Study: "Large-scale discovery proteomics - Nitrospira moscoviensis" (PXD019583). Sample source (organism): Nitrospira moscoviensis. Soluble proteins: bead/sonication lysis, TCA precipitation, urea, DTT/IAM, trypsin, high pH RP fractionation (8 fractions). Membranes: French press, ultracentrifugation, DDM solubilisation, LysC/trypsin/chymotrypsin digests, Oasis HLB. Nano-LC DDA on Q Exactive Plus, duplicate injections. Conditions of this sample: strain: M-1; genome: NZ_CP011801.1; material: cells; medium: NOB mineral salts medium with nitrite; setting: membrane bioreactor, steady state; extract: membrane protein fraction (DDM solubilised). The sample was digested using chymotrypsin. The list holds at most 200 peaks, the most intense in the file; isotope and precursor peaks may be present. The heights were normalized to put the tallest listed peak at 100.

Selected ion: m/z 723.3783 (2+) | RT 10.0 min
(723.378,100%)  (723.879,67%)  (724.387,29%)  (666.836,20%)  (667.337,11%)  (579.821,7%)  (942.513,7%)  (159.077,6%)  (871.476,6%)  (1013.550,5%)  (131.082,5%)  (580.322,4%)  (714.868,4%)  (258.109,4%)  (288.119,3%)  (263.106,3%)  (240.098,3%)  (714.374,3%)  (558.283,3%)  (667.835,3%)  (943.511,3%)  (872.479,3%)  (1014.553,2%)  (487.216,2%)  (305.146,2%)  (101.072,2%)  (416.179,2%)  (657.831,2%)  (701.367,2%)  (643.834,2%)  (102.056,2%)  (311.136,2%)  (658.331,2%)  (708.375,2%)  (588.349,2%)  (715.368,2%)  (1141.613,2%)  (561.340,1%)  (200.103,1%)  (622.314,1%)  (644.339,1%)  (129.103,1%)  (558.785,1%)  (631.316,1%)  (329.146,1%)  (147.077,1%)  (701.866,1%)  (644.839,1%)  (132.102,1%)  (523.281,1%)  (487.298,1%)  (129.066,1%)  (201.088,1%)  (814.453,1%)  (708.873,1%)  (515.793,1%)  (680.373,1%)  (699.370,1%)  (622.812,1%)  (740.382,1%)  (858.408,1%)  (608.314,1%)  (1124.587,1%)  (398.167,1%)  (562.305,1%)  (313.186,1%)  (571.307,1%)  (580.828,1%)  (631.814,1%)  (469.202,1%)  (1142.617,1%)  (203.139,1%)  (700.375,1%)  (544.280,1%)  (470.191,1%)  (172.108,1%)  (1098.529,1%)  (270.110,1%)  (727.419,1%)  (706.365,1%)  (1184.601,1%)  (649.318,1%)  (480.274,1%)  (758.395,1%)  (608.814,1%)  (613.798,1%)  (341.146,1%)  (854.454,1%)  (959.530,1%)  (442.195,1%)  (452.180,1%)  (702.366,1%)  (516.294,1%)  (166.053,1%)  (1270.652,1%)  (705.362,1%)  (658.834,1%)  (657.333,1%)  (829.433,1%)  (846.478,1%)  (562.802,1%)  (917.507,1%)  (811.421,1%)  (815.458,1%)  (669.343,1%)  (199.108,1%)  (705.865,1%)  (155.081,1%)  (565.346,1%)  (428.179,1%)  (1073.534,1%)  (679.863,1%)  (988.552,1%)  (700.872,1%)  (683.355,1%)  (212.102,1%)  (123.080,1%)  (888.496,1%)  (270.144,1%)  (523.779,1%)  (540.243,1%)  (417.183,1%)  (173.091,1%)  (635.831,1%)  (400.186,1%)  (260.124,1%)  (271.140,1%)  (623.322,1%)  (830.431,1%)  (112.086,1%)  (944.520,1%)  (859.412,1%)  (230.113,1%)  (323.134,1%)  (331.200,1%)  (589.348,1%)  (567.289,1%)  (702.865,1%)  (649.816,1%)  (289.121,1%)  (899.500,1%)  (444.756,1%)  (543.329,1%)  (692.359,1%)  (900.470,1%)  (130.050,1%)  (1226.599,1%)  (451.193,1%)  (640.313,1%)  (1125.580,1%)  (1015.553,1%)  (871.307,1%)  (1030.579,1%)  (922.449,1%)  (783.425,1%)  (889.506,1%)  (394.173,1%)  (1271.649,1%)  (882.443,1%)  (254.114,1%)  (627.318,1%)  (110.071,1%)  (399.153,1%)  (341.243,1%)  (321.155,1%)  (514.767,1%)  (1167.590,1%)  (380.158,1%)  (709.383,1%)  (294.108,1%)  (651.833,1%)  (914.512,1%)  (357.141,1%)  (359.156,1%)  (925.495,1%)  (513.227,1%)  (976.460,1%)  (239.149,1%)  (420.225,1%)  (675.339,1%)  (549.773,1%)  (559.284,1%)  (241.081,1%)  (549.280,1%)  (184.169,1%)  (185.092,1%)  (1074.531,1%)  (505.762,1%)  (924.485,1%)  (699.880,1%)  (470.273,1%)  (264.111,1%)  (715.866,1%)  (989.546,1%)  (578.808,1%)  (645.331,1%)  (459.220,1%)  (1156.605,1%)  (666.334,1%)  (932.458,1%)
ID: SAEQAAGSRTRQAL
Estimated confidence: near certain
Other possibilities: -
Modified residues: none | Molecular formula: C57H100N22O22 | Share of listed intensity explained: 77% | Observed mass: 1444.742 Da | Order not fixed by the main ion series: G7-R9
Fragment matches: 132.10 y1, 203.14 y2, 331.20 y3, 487.30 y4, 588.35 y5, 888.50 y8, 444.76 y8^2+, 480.27 y9^2+, 1030.58 y10, 515.79 y10^2+, 579.82 y11^2+, 679.86 y13^2+, 159.08 b2, 288.12 b3, 416.18 b4, 487.22 b5, 858.41 b9, 558.28 b11^2+, 622.31 b12^2+, 657.83 b13^2+, 313.19 y3-18, 470.27 y4-17, 727.42 y6-17, 814.45 y7-17, 871.48 y8-17, 942.51 y9-17, 1013.55 y10-17, 1141.61 y11-17, 571.31 y11-17^2+, 1270.65 y12-17, 635.83 y12-17^2+, 270.11 b3-18, 398.17 b4-18, 399.15 b4-17, 469.20 b5-18, 470.19 b5-17, 540.24 b6-18, 1098.53 b11-17, 549.28 b11-18^2+, 549.77 b11-17^2+, 1226.60 b12-17, 613.80 b12-17^2+, 649.32 b13-17^2+, 131.08 a2, 260.12 a3, 459.22 a5, 714.37 prec-18^2+, 714.87 prec-17^2+, 723.38 prec^2+, 129.07 int. AG, 172.11 int. QA-28, 173.09 int. AE-28, 200.10 int. QA, 201.09 int. AE, 230.11 int. EQ-28, 240.10 int. EQ-18, 258.11 int. EQ, 271.14 int. QAA, 311.14 int. AEQ-18, 329.15 int. AEQ, 400.19 int. AEQA, 101.07 immonium Q, 102.06 immonium E, 112.09 immonium R-17, 289.12 b3 isotope, 417.18 b4 isotope, 516.29 y10^2+ isotope, 558.79 b11^2+ isotope, 559.28 b11^2+ 2nd isotope, 580.32 y11^2+ isotope, 580.83 y11^2+ 2nd isotope, 589.35 y5 isotope, 622.81 b12^2+ isotope, 649.82 b13-17^2+ isotope, 658.33 b13^2+ isotope, 658.83 b13^2+ 2nd isotope, 715.37 prec-17^2+ isotope, 715.87 prec-17^2+ 2nd isotope, 723.88 prec^2+ isotope, 724.39 prec^2+ 2nd isotope, 815.46 y7-17 isotope, 859.41 b9 isotope, 872.48 y8-17 isotope, 889.51 y8 isotope, 943.51 y9-17 isotope, 944.52 y9-17 2nd isotope, 1014.55 y10-17 isotope, 1015.55 y10-17 2nd isotope, 1142.62 y11-17 isotope, 1271.65 y12-17 isotope